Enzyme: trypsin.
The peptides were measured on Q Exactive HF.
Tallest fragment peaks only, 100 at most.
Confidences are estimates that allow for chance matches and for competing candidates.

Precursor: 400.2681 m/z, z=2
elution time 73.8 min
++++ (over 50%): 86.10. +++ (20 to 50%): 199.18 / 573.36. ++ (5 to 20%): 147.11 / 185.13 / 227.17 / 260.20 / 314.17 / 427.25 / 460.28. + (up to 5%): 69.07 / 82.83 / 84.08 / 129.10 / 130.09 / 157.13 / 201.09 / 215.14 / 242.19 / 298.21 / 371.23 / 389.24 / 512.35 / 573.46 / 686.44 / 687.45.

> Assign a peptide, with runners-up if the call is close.
ILLAEIK [99%]

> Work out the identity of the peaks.
147.11,y1
260.20,y2
389.24,y3
460.28,y4
573.36,y5
686.44,y6
227.17,b2
129.10,y1-H2O
130.09,y1-NH3
242.19,y2-H2O
371.23,y3-H2O
199.18,a2
157.13,int. LA-CO
185.13,int. LA
201.09,int. AE
298.21,int. LLA
314.17,int. LAE
427.25,int. LLAE
84.08,K-NH3 immonium
86.10,L/I immonium